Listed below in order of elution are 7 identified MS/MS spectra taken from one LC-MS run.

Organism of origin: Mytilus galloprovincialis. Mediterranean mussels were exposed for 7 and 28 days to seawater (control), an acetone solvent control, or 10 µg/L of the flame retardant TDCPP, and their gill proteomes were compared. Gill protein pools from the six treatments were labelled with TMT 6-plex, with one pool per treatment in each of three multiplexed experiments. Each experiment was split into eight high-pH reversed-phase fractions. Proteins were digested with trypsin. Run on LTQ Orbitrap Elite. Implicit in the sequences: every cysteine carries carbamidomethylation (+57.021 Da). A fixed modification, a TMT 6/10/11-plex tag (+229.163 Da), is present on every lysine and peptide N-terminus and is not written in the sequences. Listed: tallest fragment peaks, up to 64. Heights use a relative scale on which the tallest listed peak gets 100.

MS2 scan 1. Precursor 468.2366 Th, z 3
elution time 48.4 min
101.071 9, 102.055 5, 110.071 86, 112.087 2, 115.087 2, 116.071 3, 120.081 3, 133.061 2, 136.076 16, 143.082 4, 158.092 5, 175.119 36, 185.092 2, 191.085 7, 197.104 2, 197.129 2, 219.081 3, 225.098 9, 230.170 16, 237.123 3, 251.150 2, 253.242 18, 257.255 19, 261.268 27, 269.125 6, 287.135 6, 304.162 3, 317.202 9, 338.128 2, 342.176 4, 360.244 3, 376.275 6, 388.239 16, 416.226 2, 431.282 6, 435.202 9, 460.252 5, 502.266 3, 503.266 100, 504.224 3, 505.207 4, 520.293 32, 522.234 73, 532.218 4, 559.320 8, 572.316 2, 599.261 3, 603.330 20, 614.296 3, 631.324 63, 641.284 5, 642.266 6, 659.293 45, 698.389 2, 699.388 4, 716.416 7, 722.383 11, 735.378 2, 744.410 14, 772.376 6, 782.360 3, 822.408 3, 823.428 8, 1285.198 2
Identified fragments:
503.266 → b3
110.071 → immonium H
522.234 → y4
631.324 → b4
659.293 → y5
175.119 → y1
603.330 → a4
388.239 → b2
230.170 → intact tag
744.410 → b5
101.071 → immonium Q
317.202 → b1
435.202 → y3
225.098 → int. HS
191.085 → int. SM-CO
716.416 → a5
287.135 → y2-NH3
642.266 → y5-NH3
772.376 → y6
641.284 → y5-H2O
102.055 → immonium E
158.092 → y1-NH3
505.207 → y4-NH3
360.244 → a2
304.162 → y2
614.296 → b4-NH3
504.224 → y4-H2O
219.081 → int. SM
251.150 → int. LH
112.087 → immonium R-NH3
197.104 → int. HS-CO
Best candidate: SADQLHSMER, 99%
Intensity explained: 72%
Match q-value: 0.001

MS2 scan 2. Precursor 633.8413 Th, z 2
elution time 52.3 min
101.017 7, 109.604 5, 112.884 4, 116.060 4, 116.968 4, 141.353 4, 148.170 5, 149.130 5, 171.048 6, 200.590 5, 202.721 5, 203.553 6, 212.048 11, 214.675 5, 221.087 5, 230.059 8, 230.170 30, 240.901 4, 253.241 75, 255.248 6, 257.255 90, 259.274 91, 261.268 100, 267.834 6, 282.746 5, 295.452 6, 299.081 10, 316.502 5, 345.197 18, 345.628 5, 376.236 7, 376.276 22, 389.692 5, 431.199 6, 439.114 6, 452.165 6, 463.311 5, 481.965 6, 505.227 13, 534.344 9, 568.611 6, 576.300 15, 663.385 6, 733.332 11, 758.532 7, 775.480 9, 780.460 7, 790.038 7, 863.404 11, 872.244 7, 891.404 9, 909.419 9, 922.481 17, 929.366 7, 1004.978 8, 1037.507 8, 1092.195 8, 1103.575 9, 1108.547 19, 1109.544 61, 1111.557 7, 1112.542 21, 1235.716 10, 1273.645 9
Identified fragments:
230.170 → intact tag
376.276 → y1
345.197 → b1
922.481 → y6
576.300 → a3
505.227 → b2
733.332 → b4
891.404 → b6
534.344 → y3
663.385 → y4
Best candidate: DCVEGTK, 90%
Intensity explained: 16%
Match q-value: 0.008

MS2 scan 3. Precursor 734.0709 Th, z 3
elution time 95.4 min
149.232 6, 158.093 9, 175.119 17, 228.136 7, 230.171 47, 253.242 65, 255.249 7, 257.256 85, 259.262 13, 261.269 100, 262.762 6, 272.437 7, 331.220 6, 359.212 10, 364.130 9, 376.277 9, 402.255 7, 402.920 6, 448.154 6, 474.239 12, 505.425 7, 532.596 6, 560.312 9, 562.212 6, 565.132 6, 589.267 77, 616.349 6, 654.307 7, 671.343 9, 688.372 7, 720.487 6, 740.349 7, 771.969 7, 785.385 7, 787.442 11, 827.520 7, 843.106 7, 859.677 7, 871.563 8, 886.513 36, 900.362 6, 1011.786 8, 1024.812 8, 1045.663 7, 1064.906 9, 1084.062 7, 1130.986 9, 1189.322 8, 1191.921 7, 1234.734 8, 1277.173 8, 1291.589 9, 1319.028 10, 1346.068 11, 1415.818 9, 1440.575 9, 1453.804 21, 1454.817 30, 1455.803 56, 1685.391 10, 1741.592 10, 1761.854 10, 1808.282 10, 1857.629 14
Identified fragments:
589.267 → b3
230.171 → intact tag
886.513 → y8
175.119 → y1
474.239 → b2
787.442 → y7
359.212 → b1
1415.818 → y11
560.312 → y5
671.343 → y6-NH3
158.093 → y1-NH3
688.372 → y6
785.385 → b5
331.220 → a1
Best candidate: EDDPVGKDVVQVQASR, 99%
Intensity explained: 28%
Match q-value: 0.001

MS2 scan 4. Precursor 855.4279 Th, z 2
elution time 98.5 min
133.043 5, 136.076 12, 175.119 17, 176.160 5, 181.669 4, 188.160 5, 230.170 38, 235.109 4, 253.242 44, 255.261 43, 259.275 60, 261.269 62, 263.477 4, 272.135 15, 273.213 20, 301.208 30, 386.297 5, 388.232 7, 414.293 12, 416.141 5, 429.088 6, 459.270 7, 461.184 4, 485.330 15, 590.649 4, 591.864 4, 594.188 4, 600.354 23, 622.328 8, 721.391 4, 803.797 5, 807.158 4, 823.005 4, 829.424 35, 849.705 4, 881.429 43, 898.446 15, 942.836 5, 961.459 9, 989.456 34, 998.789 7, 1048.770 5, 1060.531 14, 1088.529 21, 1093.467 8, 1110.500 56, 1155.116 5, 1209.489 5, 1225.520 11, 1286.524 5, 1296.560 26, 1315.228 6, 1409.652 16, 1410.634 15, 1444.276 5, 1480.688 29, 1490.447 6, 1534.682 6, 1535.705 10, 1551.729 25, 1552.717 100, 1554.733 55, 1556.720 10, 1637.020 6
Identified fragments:
1110.500 → y9
881.429 → y7
230.170 → intact tag
829.424 → b6
989.456 → b7
301.208 → b1
1296.560 → y11
600.354 → b4
1088.529 → b8
273.213 → a1
175.119 → y1
1409.652 → y12
485.330 → b3
272.135 → y2-NH3
1060.531 → a8
414.293 → b2
136.076 → immonium Y
1225.520 → y10
961.459 → a7
1093.467 → y9-NH3
622.328 → y5
388.232 → y3
459.270 → y4
133.043 → immonium C(cam)
416.141 → int. ADND
386.297 → a2
721.391 → y6
Best candidate: ALADNDCVYAVNR, 99%
Intensity explained: 46%
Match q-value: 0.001

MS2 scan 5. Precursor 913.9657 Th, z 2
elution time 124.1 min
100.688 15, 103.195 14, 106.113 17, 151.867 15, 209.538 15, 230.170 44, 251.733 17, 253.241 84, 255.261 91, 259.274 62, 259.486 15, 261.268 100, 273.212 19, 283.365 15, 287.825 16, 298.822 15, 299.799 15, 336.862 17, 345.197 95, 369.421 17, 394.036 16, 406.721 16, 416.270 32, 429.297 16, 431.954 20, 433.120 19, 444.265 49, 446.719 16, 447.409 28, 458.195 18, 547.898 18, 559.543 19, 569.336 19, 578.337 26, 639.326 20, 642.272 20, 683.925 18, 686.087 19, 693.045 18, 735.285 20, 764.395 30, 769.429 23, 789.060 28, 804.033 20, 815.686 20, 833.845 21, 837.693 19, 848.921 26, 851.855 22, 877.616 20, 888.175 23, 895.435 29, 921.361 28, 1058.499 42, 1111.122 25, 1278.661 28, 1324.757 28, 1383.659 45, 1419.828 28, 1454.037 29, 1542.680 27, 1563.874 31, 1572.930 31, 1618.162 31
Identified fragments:
345.197 → b1
444.265 → b2
1383.659 → y10
230.170 → intact tag
1058.499 → y7
416.270 → a2
764.395 → y5
895.435 → y6
578.337 → y3
769.429 → b5
Best candidate: DVPVEYMEGDSK, 99%
Intensity explained: 23%
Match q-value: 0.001

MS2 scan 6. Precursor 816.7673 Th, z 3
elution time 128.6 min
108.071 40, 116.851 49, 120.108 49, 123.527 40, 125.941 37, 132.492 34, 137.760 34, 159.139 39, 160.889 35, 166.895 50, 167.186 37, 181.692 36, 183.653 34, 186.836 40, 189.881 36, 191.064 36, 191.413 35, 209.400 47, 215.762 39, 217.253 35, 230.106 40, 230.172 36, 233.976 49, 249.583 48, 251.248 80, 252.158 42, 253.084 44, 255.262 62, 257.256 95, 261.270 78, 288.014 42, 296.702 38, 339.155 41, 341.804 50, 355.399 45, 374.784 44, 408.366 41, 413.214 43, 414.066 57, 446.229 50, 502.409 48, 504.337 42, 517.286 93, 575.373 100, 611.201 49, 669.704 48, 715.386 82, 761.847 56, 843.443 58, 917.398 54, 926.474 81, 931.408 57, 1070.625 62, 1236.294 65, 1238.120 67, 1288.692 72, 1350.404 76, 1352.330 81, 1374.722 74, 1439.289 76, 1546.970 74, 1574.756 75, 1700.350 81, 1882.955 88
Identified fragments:
575.373 → y3
517.286 → b3
715.386 → b5
926.474 → b7-H2O
843.443 → b6
504.337 → y2
230.172 → intact tag
Best candidate: SAEPTQTVVDLSSEEAAQK, 90%
Intensity explained: 14%
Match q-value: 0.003

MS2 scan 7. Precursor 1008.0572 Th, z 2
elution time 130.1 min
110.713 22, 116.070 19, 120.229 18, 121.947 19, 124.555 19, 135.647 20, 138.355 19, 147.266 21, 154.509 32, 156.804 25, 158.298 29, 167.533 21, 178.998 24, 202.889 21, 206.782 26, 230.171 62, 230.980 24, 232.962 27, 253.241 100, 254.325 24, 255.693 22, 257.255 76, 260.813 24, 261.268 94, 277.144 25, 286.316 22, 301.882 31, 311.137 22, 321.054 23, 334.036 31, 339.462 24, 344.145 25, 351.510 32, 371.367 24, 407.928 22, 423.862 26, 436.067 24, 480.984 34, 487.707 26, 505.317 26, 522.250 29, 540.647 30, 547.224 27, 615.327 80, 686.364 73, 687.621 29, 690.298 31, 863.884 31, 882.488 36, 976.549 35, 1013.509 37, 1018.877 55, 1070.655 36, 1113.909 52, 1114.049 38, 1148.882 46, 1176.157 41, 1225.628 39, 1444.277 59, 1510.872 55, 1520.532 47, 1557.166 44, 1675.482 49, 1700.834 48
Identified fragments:
615.327 → b3
686.364 → b4
230.171 → intact tag
1225.628 → b9
882.488 → b6
505.317 → y2
Best candidate: QQEAPVIDDLATEK, 90%
Intensity explained: 14%
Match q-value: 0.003